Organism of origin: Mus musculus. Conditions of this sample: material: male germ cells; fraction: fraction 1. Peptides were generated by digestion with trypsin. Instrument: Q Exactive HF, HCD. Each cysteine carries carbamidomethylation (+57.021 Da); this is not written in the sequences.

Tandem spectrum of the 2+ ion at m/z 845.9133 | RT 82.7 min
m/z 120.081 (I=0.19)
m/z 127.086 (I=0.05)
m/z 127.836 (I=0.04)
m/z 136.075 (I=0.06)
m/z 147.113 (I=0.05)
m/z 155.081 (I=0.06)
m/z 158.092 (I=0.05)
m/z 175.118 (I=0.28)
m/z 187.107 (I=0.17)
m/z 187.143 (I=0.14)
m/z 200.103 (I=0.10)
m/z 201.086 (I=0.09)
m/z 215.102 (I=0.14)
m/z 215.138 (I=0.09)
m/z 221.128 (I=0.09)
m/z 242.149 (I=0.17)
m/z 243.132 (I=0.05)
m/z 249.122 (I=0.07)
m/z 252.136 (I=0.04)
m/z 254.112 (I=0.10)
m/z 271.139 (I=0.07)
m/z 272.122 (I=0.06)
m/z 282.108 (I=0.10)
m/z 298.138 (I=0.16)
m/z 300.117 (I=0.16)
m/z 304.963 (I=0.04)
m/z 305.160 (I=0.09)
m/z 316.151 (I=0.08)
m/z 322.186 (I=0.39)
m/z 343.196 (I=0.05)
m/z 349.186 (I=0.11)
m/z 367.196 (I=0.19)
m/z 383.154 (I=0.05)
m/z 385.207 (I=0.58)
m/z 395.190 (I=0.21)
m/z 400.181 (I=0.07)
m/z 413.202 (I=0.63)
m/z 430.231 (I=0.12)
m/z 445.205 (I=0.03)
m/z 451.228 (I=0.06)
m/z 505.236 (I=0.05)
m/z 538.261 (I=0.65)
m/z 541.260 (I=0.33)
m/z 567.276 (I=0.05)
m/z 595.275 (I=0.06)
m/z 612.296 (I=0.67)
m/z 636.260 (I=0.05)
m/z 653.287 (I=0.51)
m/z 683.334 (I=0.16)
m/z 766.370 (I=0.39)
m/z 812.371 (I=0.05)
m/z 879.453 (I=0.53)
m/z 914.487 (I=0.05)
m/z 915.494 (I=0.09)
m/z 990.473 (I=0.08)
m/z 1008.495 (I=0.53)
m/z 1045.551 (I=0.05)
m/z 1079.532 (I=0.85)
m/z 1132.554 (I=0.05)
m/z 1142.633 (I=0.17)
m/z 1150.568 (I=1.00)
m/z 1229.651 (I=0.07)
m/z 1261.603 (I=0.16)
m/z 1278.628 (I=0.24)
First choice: [Gln->pyro-Glu]-QSTLQAAELIDSEFR
Chance of being right: 99%
Chemical formula: C73H115N19O27
Calculated monoisotopic mass: 1689.8210 Da
Mass error: -5.3 ppm
Bonds covered: 12 of 14
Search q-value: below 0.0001
Protein match: B-TFIID TATA-box binding protein associated factor 1 (Btaf1, E9QAE3)
Residues: 186-200
Species: Mus musculus
Peaks accounted for:
120.081: immonium F
158.092: y(1)-NH3
175.118: y(1)
187.143: internal TL-CO
200.103: internal QA
201.086: internal AE
215.138: internal TL
242.149: internal LQ
243.132: internal EL
271.139: internal QAA
272.122: a(3)
282.108: b(3)-H2O
298.138: internal IDS-H2O
300.117: b(3)
305.160: y(2)-NH3
316.151: internal IDS
322.186: y(2)
343.196: internal TLQ
385.207: a(4)
395.190: b(4)-H2O
400.181: internal QAAE
413.202: b(4)
430.231: internal STLQ
451.228: y(3)
538.261: y(4)
541.260: b(5)
567.276: y(10)-NH3++
595.275: b(6)-NH3
612.296: b(6)
636.260: y(5)-NH3
653.287: y(5)
683.334: b(7)
766.370: y(6)
812.371: b(8)
879.453: y(7)
1008.495: y(8)
1079.532: y(9)
1132.554: y(10)-H2O
1150.568: y(10)
1261.603: y(11)-NH3
1278.628: y(11)